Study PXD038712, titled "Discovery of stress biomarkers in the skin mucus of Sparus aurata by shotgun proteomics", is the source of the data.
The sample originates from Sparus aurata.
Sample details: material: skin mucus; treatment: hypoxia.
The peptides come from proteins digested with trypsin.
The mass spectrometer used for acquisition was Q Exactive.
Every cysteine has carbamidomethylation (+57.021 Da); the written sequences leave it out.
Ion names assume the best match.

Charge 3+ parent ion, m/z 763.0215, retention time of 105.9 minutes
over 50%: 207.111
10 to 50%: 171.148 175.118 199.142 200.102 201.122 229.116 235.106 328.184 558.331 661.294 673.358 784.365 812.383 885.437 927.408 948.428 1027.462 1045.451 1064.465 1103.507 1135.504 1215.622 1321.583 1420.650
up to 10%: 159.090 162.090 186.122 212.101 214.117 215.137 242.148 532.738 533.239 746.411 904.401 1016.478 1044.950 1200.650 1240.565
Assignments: 175.118 y1 +R, 558.331 y5, 673.358 y6 +D, 885.437 y8 +PD, 1016.478 y9 +M, 1103.507 y10 +S, 1240.565 y11 +H, 1044.950 y18²⁺, 199.142 b2 +VV, 328.184 b3 +E, 171.148 a2, 1045.451 y18²⁺+i
Suggested sequence: VVELMEMSQHSMPDDALQAR
Conf.: highly likely
PTMs: none
Chemical formula: C94H155N27O33S3
Calculated monoisotopic mass: 2286.0443 Da
Precursor error: -0.7 ppm
Intensity explained: 32%
Protein: Kinectin 1 (KTN1, A0A671USX8)
Order not fixed by the main ion series: L4-Q9, P13-D14, A16-A19